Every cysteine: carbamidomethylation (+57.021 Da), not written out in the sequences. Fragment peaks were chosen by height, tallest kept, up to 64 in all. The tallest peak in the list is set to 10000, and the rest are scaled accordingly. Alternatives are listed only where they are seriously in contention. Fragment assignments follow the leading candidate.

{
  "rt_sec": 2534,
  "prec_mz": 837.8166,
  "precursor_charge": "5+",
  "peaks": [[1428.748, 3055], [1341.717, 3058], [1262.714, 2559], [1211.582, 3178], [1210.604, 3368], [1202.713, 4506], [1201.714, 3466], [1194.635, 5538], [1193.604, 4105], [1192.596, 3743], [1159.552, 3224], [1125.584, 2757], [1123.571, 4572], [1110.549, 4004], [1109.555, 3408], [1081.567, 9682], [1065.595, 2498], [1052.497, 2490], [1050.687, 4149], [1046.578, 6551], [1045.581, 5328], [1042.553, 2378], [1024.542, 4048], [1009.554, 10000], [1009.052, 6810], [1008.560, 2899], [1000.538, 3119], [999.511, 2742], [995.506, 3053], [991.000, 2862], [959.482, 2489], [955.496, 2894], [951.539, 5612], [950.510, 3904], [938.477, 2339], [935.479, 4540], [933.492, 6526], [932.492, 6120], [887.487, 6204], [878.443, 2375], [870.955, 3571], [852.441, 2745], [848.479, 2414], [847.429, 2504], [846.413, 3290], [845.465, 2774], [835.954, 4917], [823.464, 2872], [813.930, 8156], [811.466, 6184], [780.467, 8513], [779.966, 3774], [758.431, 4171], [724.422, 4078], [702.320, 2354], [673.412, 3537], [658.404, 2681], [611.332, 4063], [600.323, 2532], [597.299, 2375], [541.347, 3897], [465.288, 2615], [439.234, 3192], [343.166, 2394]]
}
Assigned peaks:
  439.23 b4
  611.33 y5
  724.42 y6
  813.93 y14++
  870.96 y15++
  887.49 y7
  935.48 y16++
  991.00 y17-NH3++
  999.51 y17++
  1024.54 y8
  1046.58 b9-H2O
  1081.57 y9
  1194.64 y10
  1341.72 y11
  1428.75 y12
Best hit: NPNLPPFQRPEAEAMCTSFQENPTSFLGHYLHEVAR, fairly high
Chemical formula: C185H274N52O56S2
Monoisotopic mass: 4183.9633 Da
Precursor error: +19.9 ppm
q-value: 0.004
Protein's organism: Rattus norvegicus
Order not shown by the fragments: N1-L4, P5-F19, P23-T24, H32-R36

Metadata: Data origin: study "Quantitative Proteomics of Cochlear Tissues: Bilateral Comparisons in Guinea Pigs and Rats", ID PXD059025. The study covers Rattus norvegicus and Cavia porcellus. Recorded for this sample: run type: fraction series; material: cochlea (whole tissue); health: healthy; extract: SDS-PAGE in-gel trypsin digest; fraction: gel slice 4. Peptides were produced with trypsin as the protease. Spectra were recorded on Q Exactive using HCD fragmentation.